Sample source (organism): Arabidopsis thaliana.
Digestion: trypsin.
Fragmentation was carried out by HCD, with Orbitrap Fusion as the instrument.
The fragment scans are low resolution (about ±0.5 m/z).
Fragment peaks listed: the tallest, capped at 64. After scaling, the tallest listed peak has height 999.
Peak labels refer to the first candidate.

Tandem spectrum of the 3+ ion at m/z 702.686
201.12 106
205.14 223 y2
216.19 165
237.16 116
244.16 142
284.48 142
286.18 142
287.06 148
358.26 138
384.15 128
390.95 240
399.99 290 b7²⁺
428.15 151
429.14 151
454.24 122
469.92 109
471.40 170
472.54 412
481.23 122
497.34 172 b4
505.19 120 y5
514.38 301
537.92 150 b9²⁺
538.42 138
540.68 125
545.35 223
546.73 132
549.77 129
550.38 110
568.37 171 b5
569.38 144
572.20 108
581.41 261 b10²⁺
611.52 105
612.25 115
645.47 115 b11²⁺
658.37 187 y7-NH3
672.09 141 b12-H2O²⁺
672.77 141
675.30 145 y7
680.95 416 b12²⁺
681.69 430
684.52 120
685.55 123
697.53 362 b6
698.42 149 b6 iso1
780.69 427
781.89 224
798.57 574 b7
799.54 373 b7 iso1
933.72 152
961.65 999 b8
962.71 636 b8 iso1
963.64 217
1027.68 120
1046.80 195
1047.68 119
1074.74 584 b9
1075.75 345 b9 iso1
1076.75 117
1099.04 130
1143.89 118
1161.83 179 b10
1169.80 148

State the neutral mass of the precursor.
2105.036 Da, obtained as 3 × (m/z − 1.00728).

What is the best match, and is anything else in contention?
RVQLAETYLSQAALGDANAD, high, 99%

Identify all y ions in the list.
y2, y5 and y7.

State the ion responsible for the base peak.
What appears at m/z 961.65 is b8, namely the first 8 residues (RVQLAETY), charge 1+.